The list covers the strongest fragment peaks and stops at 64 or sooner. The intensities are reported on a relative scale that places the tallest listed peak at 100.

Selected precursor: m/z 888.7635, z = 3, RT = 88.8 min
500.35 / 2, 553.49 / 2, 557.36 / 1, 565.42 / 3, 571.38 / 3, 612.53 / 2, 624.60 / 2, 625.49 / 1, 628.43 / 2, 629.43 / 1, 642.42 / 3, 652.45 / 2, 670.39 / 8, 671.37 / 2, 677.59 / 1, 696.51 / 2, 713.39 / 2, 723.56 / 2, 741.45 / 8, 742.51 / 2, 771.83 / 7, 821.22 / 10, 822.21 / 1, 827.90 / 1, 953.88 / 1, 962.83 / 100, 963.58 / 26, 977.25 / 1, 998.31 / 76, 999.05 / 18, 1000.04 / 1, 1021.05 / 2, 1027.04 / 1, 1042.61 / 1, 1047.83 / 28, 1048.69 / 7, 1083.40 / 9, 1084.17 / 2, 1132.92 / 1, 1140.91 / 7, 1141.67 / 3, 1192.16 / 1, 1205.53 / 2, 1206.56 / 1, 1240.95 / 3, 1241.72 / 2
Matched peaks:
* 962.83 = y18 2+
* 998.31 = y19 2+
* 1047.83 = y20 2+
* 821.22 = y15 2+
* 1083.40 = y21 2+
* 741.45 = b8
* 670.39 = b7
* 1140.91 = y22 2+
* 565.42 = y5
* 1240.95 = y24 2+
* 571.38 = b6
* 671.37 = b7 isotope
* 742.51 = b8 isotope
Suggested sequence: ALAEDAVAPADVPGYDRAAMDGYAVR
Probability correct: 0.90
PTMs: none | Explained intensity: 72% | Stretches of unproven order: A1-L2, A3-E4, P9-D11, V12-D21, G22-R26

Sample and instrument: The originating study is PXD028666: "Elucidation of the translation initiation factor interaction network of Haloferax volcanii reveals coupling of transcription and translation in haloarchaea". The sample analysed here came from Haloferax volcanii. Experimental condition: material: cytoplasmic extract, nickel affinity eluate; extract: His6-tag co-affinity isolation, tryptic digest. Digested with trypsin. Mass spectrometer LTQ Orbitrap Velos, fragmentation CID. MS2 resolution: low (0.5 m/z tolerance).